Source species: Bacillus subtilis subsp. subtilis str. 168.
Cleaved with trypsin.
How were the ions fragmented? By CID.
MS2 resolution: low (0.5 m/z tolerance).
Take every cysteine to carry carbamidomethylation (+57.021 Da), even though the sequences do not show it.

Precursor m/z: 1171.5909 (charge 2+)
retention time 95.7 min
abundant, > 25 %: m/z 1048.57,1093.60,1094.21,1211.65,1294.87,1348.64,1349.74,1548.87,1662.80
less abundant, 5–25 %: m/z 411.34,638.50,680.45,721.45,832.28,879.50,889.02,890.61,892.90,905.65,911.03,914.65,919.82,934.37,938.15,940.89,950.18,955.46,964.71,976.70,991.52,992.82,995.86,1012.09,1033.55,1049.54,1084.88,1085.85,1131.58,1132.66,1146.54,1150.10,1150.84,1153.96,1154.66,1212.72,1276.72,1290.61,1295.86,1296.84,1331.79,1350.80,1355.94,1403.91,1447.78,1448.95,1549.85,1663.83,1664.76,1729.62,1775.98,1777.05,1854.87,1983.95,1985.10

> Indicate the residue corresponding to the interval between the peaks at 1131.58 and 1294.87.
The step is 163.29; tyrosine (Y) has residue mass 163.06 and matches it.

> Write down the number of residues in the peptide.
22 residues long.

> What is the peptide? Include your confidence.
GVPVDVINTVHYGTCNGAEVLK
Confidence: 0.99

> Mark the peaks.
890.61 -> y8 | 991.52 -> y9 | 1048.57 -> y10 | 1211.65 -> y11 | 1348.64 -> y12 | 1447.78 -> y13 | 1548.87 -> y14 | 1662.80 -> y15 | 832.28 -> y15(2+) | 1775.98 -> y16 | 938.15 -> y17(2+) | 995.86 -> y18(2+) | 1093.60 -> y20(2+) | 680.45 -> b7 | 1131.58 -> b11 | 1294.87 -> b12 | 1854.87 -> b18 | 1983.95 -> b19 | 992.82 -> b19(2+) | 1331.79 -> y12-NH3 | 879.50 -> y16-H2O(2+) | 976.70 -> b10-H2O | 1276.72 -> b12-H2O | 1049.54 -> y10+i | 1132.66 -> b11+i | 1212.72 -> y11+i | 1295.86 -> b12+i | 1349.74 -> y12+i | 1448.95 -> y13+i | 1549.85 -> y14+i | 1663.83 -> y15+i | 1985.10 -> b19+i